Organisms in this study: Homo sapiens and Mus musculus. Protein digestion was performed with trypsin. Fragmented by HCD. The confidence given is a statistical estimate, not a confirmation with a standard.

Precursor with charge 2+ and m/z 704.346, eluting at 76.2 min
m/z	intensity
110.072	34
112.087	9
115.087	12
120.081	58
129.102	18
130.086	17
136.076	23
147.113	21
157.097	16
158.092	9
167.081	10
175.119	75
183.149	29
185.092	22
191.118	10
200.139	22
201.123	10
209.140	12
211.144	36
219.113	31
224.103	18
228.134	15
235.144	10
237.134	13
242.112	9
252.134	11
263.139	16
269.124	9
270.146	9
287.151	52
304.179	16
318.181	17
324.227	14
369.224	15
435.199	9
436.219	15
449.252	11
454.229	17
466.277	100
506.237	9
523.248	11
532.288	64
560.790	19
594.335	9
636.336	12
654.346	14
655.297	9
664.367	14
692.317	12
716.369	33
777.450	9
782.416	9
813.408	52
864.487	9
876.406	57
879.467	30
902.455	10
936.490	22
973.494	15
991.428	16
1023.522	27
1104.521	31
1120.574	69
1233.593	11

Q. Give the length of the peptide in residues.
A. Residue count: 11.

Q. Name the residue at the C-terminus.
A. Arginine (R)

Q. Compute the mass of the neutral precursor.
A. With 1.00728 as the proton mass, (m/z − 1.00728) × 2 = 1406.677 Da.

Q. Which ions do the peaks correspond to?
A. 175.119 y1, 435.199 y3, 506.237 y4, 716.369 y6, 876.406 y7, 991.428 y8, 304.179 b2, 532.288 b4, 692.317 b5, 902.455 b7, 973.494 b8, 1104.521 b9, 1233.593 b10, 158.092 y1-NH3, 287.151 b2-NH3, 112.087 immonium R-NH3, 120.081 immonium F

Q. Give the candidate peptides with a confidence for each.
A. FRLDC[Carbamidomethyl]PLAMER - very strong

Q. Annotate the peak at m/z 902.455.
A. m/z 902.455 is assigned as b7, that is, the first 7 residues (FRLDCPL), charge 1+.

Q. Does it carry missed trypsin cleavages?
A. The count is 1, after R2.

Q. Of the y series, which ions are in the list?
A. y1, y3, y4, y6, y7 and y8.

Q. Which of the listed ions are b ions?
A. b2, b4, b5, b7, b8, b9 and b10.